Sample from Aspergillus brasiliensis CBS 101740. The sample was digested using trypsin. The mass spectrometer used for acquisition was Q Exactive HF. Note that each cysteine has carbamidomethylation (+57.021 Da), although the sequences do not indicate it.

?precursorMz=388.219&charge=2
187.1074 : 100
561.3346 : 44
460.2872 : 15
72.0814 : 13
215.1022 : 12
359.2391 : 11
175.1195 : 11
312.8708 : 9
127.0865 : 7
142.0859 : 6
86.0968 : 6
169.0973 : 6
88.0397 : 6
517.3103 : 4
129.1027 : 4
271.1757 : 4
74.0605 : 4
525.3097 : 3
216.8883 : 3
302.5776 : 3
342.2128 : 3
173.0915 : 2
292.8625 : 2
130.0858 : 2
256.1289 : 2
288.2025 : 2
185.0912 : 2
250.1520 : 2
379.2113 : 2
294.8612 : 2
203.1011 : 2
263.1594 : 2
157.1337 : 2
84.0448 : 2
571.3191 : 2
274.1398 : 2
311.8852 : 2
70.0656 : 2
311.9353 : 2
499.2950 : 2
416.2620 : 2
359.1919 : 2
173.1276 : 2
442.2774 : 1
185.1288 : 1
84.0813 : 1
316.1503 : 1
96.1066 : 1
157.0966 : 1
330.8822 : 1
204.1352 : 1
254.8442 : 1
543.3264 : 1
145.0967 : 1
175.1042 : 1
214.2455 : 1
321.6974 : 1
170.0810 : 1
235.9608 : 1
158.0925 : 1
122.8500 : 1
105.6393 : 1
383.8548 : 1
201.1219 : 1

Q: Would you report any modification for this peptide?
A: No, there is none to report.

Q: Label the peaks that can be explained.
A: y1 175.1195; y2 288.2025; y3 359.2391; y4 460.2872; y5 561.3346; b2 215.1022; b3 316.1503; y1-NH3 158.0925; y2-NH3 271.1757; y3-NH3 342.2128; y4-H2O 442.2774; y5-H2O 543.3264; y6-H2O++ 321.6974; a1 88.0397; a2 187.1074; precursor-H2O++ 379.2113; internal TA-CO 145.0967; internal AI-CO 157.1337; internal TA 173.0915; internal VT-CO 173.1276; internal TT-H2O 185.0912; internal AI 185.1288; internal VT 201.1219; internal TT 203.1011; internal TTA-H2O 256.1289; internal TTA 274.1398; imm. V 72.0814; imm. T 74.0605; imm. L/I 86.0968

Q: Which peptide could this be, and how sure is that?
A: DVTTAIR (almost certain)

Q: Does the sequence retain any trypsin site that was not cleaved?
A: The peptide contains none.

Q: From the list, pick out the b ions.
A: b2 and b3.